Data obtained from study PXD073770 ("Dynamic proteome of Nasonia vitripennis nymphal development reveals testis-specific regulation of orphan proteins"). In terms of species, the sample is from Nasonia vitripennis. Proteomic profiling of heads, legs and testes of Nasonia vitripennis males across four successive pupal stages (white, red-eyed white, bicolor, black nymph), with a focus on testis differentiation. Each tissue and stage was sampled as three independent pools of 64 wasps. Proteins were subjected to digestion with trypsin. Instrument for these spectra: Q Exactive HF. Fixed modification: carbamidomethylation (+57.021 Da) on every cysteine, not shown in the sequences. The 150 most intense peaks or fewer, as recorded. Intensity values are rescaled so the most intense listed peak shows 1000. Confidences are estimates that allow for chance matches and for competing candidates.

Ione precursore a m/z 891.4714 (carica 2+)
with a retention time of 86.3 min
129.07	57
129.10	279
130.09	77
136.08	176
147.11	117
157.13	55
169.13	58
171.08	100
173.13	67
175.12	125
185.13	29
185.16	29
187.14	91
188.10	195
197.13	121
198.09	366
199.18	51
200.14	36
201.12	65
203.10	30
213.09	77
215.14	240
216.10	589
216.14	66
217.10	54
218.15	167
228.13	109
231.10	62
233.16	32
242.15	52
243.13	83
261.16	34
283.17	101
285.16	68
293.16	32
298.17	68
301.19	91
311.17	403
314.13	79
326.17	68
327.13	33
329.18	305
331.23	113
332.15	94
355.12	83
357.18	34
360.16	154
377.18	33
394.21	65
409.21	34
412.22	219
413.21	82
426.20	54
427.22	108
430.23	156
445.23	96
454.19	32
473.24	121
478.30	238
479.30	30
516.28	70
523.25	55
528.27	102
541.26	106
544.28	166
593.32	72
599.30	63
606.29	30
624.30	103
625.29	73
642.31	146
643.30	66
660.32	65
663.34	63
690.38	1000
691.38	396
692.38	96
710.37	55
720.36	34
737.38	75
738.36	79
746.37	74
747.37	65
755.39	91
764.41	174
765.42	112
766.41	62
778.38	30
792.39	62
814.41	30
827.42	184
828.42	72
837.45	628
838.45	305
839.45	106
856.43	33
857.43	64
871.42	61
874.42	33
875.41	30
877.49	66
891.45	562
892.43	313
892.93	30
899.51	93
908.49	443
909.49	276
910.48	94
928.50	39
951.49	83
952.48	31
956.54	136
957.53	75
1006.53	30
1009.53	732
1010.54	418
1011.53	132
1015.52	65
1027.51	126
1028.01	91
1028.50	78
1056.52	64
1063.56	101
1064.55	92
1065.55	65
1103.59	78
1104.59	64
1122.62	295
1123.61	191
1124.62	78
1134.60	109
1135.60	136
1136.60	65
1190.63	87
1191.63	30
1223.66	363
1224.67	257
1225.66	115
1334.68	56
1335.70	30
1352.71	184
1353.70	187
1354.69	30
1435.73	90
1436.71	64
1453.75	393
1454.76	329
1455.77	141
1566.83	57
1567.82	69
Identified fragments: 129.10 = y1-H2O; 130.09 = y1-NH3; 147.11 = y1; 157.13 = int(LA-CO); 185.13 = int(LA); 187.14 = int(TI-CO); 188.10 = a2; 197.13 = int(TI-H2O); 198.09 = b2-H2O; 200.14 = y2-H2O; 201.12 = y2-NH3; 203.10 = int(TE-CO); 213.09 = int(PD); 215.14 = int(TI); 216.10 = b2; 217.10 = b2 isotope; 218.15 = y2; 231.10 = int(TE); 233.16 = int(FL-CO); 261.16 = int(FL); 301.19 = a3; 311.17 = b3-H2O; 314.13 = int(TET-H2O); 329.18 = b3; 331.23 = y3; 332.15 = int(TET); 360.16 = int(FPD); 412.22 = b4-H2O; 430.23 = b4; 473.24 = int(PDFL); 478.30 = y4; 479.30 = y4 isotope; 541.26 = b5-H2O; 544.28 = int(PDFLA); 642.31 = b6-H2O; 643.30 = b6-H2O isotope; 660.32 = b6; 690.38 = y6; 691.38 = y6 isotope; 692.38 = y6 2nd isotope; 755.39 = b7-H2O; 837.45 = y7; 838.45 = y7 isotope; 839.45 = y7 2nd isotope; 857.43 = b8-NH3; 908.49 = y8; 909.49 = y8 isotope; 1009.53 = y9; 1010.54 = y9 isotope; 1011.53 = y9 2nd isotope; 1122.62 = y10; 1123.61 = y10 isotope; 1124.62 = y10 2nd isotope; 1223.66 = y11; 1224.67 = y11 isotope; 1225.66 = y11 2nd isotope; 1352.71 = y12; 1435.73 = y13-H2O; 1453.75 = y13; 1454.76 = y13 isotope; 1455.77 = y13 2nd isotope; 1566.83 = y14; 1567.82 = y14 isotope
Putative peptide: NTITETLTAFPDFLAK
ID confidence: 0.99
Bond coverage: 13 of 15 | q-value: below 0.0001 | Protein: Carboxylesterase type B domain-containing protein (100122116, A0A7M7G7P1) | Measured neutral mass: 1780.928 Da | Order not fixed by the main ion series: N1-T2, P11-D12